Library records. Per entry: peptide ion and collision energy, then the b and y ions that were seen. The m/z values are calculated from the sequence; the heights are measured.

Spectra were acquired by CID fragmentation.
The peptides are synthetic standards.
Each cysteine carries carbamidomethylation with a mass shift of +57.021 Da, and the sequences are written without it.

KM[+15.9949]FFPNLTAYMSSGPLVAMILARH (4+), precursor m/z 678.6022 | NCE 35
212.107 / 1 "b3²⁺", 247.479 / 1 "y6³⁺", 271.158 / 1 "y7³⁺", 276.138 / 1 "b2",
285.641 / 1 "b4²⁺", 304.181 / 1 "y8³⁺", 305.195 / 1 "y5²⁺", 312.178 / 2 "y2",
334.167 / 1 "b5²⁺", 370.715 / 1 "y6²⁺", 374.227 / 1 "y10³⁺", 383.215 / 4 "y3",
391.189 / 2 "b6²⁺", 393.234 / 1 "y11³⁺", 406.234 / 2 "y7²⁺", 422.245 / 1 "y12³⁺",
423.206 / 3 "b3", 447.731 / 5 "b7²⁺", 451.255 / 1 "y13³⁺", 496.299 / 4 "y4",
498.255 / 16 "b8²⁺", 512.310 / 3 "y9²⁺", 533.773 / 9 "b9²⁺", 549.290 / 12 "y15³⁺",
560.837 / 5 "y10²⁺", 570.274 / 18 "b4", 589.347 / 66 "y11²⁺", 606.652 / 11 "y17³⁺",
609.383 / 4 "y5", 615.305 / 14 "b10²⁺", 632.863 / 23 "y12²⁺", 644.346 / 4 "y18³⁺",
667.327 / 10 "b5", 680.825 / 1 "b11²⁺", 682.361 / 1 "y19³⁺", 714.711 / 2 "y20³⁺",
724.341 / 21 "b12²⁺", 740.424 / 4 "y6", 741.900 / 66 "y14²⁺", 763.734 / 2 "y21³⁺",
767.857 / 37 "b13²⁺", 781.370 / 7 "b6", 796.368 / 4 "b14²⁺", 811.461 / 12 "y7",
812.757 / 5 "y22³⁺", 823.431 / 100 "y15²⁺", 844.894 / 1 "b15²⁺", 852.777 / 3 "b23³⁺",
858.950 / 39 "y16²⁺", 894.454 / 8 "b7", 901.436 / 2 "b16²⁺", 909.474 / 15 "y17²⁺",
910.529 / 8 "y8", 986.489 / 1 "b18²⁺", 995.502 / 3 "b8", 1023.613 / 2 "y9",
1066.539 / 6 "b9", 1071.564 / 1 "y20²⁺", 1108.551 / 1 "b20²⁺", 1120.666 / 1 "y10",
1177.687 / 1 "y11", 1200.612 / 1 "b22²⁺", 1218.632 / 1 "y22²⁺", 1229.602 / 2 "b10",
1264.719 / 1 "y12", 1351.751 / 1 "y13", 1360.643 / 1 "b11", 1447.675 / 1 "b12",
1482.792 / 1 "y14", 1645.855 / 1 "y15"

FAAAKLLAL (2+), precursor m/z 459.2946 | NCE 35
132.102 / 2 "y1", 203.139 / 12 "y2", 219.113 / 44 "b2", 245.145 / 2 "b5²⁺",
279.205 / 1 "y5²⁺", 290.150 / 11 "b3", 301.687 / 1 "b6²⁺", 314.723 / 1 "y6²⁺",
316.223 / 2 "y3", 350.242 / 2 "y7²⁺", 358.229 / 1 "b7²⁺", 361.187 / 6 "b4",
385.760 / 1 "y8²⁺", 393.747 / 10 "b8²⁺", 429.307 / 2 "y4", 489.282 / 2 "b5",
557.402 / 11 "y5", 602.366 / 3 "b6", 628.439 / 20 "y6", 699.476 / 100 "y7",
715.450 / 23 "b7", 770.513 / 7 "y8", 786.487 / 29 "b8"

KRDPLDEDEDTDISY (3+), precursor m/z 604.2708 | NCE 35
182.081 / 6 "y1", 249.145 / 1 "b4²⁺", 269.113 / 14 "y2", 285.203 / 1 "b2",
363.201 / 1 "b6²⁺", 382.197 / 1 "y3", 400.230 / 1 "b3", 427.722 / 1 "b7²⁺",
485.235 / 1 "b8²⁺", 497.224 / 1 "y4", 497.283 / 1 "b4", 598.272 / 3 "y5",
607.270 / 1 "b10²⁺", 610.367 / 1 "b5", 657.794 / 1 "b11²⁺", 715.307 / 7 "b12²⁺",
725.394 / 1 "b6", 771.850 / 100 "b13²⁺", 815.366 / 57 "b14²⁺", 841.855 / 2 "y14²⁺",
842.341 / 2 "y7", 957.368 / 1 "y8", 969.464 / 1 "b8", 1086.411 / 1 "y9",
1098.506 / 1 "b9", 1201.438 / 1 "y10", 1213.533 / 1 "b10"

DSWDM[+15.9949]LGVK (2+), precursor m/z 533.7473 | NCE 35
203.066 / 8 "b2", 208.647 / 1 "y4²⁺", 246.181 / 7 "y2", 282.165 / 1 "y5²⁺",
303.203 / 22 "y3", 389.146 / 6 "b3", 416.287 / 13 "y4", 432.718 / 100 "y7²⁺",
476.234 / 11 "y8²⁺", 504.173 / 9 "b4", 563.322 / 18 "y5", 651.208 / 6 "b5",
678.349 / 84 "y6", 764.292 / 12 "b6", 821.313 / 7 "b7", 864.428 / 44 "y7",
920.382 / 32 "b8", 951.460 / 1 "y8"

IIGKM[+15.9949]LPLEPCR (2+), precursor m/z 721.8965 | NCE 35
227.175 / 3 "b2", 284.197 / 1 "b3", 335.150 / 1 "y2", 336.709 / 3 "b6²⁺",
385.236 / 2 "b7²⁺", 386.195 / 3 "y6²⁺", 412.292 / 9 "b4", 432.202 / 57 "y3",
506.299 / 3 "b9²⁺", 516.254 / 5 "y8²⁺", 559.327 / 13 "b5", 561.245 / 12 "y4",
580.302 / 9 "y9²⁺", 608.812 / 75 "y10²⁺", 665.354 / 29 "y11²⁺", 672.411 / 52 "b6",
674.329 / 7 "y5", 769.464 / 3 "b7", 771.382 / 100 "y6", 882.548 / 8 "b8",
884.466 / 35 "y7", 1011.591 / 42 "b9", 1031.501 / 44 "y8", 1108.643 / 1 "b10",
1159.596 / 1 "y9", 1216.618 / 12 "y10", 1268.674 / 7 "b11", 1329.702 / 1 "y11"